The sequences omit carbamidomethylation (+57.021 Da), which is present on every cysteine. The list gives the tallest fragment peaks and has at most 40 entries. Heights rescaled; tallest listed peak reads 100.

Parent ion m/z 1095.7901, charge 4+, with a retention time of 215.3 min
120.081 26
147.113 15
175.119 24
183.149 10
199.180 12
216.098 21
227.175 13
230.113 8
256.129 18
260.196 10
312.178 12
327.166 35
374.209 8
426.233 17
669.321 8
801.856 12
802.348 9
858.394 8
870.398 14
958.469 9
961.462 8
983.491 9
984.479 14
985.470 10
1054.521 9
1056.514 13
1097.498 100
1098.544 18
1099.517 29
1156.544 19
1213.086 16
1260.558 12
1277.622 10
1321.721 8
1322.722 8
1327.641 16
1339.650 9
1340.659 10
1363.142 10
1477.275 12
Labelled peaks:
- y1, 175.119
- y2, 312.178
- y10, 1260.558
- y18^2+, 1099.517
- y19^2+, 1156.544
- y20^2+, 1213.086
- y22^2+, 1327.641
- y23^2+, 1363.142
- b2, 227.175
- b3, 374.209
- b9, 961.462
- a2, 199.180
- Imm-F, 120.081
Peptide: LLM(+15.99)SDGLNTLSSFM(+15.99)LATQLNPLVEEEQLSSNCVCQIHR
How sure: good, 90%
PTMs: oxidation on M3 and oxidation on M14
Chemical formula: C184H303N51O64S4
Theoretical neutral mass: 4379.0906 Da
Intensity explained: 33%
Protein match: Replication protein A 70 kDa DNA-binding subunit (RPA1, P27694)
Position in protein: 44-81
Measured neutral mass: 4379.131 Da

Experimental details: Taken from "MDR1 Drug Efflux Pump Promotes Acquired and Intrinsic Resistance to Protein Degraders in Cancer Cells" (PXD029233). The specimen is from Homo sapiens. The study asks how cancer cells acquire resistance to PROTAC protein degraders. Total proteomes of degrader-resistant cancer cell lines, such as MZ1-resistant SUM159 cells, were compared with parental cells to identify resistance mechanisms, which pointed to the drug efflux pump MDR1. Conditions of this sample: strain: SUM159; material: cancer cells; resistance: MZ1-resistant; extract: total proteome. Digestion enzyme: trypsin. The fragments were produced by HCD.